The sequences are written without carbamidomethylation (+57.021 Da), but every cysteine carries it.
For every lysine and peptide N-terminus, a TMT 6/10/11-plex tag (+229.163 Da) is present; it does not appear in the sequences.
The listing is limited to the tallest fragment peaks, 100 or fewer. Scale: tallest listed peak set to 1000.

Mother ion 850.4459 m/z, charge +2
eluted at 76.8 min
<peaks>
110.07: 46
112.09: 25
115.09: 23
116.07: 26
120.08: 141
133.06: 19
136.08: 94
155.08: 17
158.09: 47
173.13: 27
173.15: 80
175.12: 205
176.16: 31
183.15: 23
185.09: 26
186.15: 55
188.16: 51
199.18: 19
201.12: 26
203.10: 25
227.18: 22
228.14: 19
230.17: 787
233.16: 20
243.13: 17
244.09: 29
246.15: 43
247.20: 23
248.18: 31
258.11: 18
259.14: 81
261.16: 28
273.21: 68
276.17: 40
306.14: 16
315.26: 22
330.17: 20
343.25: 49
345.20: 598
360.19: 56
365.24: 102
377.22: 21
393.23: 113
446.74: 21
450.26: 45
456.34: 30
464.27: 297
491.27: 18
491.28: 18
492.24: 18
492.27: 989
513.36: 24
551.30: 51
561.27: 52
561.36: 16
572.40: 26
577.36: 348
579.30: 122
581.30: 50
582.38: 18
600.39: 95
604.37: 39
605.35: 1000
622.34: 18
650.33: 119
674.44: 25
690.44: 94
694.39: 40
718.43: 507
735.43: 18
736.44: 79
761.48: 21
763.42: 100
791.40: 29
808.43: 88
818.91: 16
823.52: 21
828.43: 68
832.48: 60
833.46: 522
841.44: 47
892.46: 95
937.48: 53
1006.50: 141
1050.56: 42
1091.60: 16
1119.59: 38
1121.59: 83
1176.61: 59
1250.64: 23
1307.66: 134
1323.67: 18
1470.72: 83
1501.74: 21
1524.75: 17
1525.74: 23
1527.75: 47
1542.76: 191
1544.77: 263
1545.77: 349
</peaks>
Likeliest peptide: YGEALENIGFTTR
Estimated confidence: firm, 99%
Modified residues: only the fixed ones | Formula: C73[13C]4H119N18[15N]O24 | Mass error: -0.4 ppm | Explained intensity: 32% | Bond coverage: 12 of 12 | Observed mass: 1698.877 Da
Annotated peaks: whole tag 230.17, y1 175.12, F immonium 120.08, b7 1006.50, y12 1307.66, b3 579.30, b4 650.33, b1 393.23, a1 365.24, b5 763.42, b6 892.46, Y immonium 136.08, y7 808.43, y10 1121.59, y2-17 259.14, b9 1176.61, y3-17 360.19, y8 937.48, a3 551.30, y5 581.30, p-18^2 841.44, y1-17 158.09, b2 450.26, y9 1050.56, y2 276.17, y6 694.39, b8 1119.59, y7-17 791.40, R-17 immonium 112.09, y11 1250.64, y3 377.22, b10 1323.67, a5 735.43, a4 622.34, int. GEA 258.11, int. GFT 306.14, a8 1091.60

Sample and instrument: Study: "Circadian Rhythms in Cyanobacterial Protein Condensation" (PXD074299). The sample under study is from Synechococcus elongatus PCC 7942 = FACHB-805. Sample details: strain: PCC 7942; time: dawn; extract: soluble supernatant fraction. Digest: trypsin. Instrument: Orbitrap Fusion Lumos (fragmentation by HCD).